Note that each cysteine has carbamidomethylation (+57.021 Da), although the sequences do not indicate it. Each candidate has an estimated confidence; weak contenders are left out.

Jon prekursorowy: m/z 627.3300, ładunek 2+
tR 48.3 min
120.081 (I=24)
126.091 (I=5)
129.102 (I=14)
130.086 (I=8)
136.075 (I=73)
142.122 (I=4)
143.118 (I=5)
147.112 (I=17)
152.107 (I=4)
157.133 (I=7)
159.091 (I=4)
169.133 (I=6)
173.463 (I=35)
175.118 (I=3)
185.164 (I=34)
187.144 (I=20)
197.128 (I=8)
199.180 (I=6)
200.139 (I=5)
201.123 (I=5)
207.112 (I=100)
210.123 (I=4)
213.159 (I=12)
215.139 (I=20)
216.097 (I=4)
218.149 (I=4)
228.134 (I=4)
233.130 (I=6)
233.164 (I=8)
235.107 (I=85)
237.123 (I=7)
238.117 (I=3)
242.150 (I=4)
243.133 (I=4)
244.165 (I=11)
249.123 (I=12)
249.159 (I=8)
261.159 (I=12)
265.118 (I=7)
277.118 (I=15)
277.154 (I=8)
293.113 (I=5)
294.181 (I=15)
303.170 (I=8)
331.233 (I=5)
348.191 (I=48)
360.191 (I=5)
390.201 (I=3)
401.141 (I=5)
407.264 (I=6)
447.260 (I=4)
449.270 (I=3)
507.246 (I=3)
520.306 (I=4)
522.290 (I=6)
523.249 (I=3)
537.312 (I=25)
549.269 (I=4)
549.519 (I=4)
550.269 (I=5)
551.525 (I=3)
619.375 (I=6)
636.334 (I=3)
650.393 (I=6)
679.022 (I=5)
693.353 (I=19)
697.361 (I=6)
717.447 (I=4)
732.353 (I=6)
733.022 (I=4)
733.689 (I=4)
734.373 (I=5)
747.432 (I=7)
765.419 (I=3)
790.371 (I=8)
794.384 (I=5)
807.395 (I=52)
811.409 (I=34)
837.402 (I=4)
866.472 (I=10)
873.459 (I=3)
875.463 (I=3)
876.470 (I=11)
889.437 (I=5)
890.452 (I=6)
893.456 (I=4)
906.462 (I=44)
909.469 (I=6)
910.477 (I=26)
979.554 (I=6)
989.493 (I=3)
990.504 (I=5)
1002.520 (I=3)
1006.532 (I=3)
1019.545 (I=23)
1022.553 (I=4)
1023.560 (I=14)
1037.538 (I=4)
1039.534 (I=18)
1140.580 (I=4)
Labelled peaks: 147.112: y1, 294.181: y2, 407.264: y3, 522.290: y4, 636.334: y5, 693.353: y6, 807.395: y7, 906.462: y8, 1019.545: y9, 235.107: b2, 348.191: b3, 447.260: b4, 129.102: y1-H2O, 130.086: y1-NH3, 277.154: y2-NH3, 790.371: y7-NH3, 889.437: y8-NH3, 1002.520: y9-NH3, 207.112: a2, 185.164: int(LV-CO), 213.159: int(LV), 233.164: int(IF-CO), 261.159: int(IF), 401.141: int(NGND), 120.081: immonium F, 136.075: immonium Y
Call: AYLVNGNDIFK (confident, 99%)
Modified residues: none; Precursor error: +0.2 ppm; Bonds covered: 9 of 10; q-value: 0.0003; Neutral mass: 1252.645 Da

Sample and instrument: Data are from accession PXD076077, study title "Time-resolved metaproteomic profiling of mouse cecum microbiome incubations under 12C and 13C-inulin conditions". Cleaved with trypsin. The fragmentation method was HCD, and the measurements were made on Orbitrap Fusion.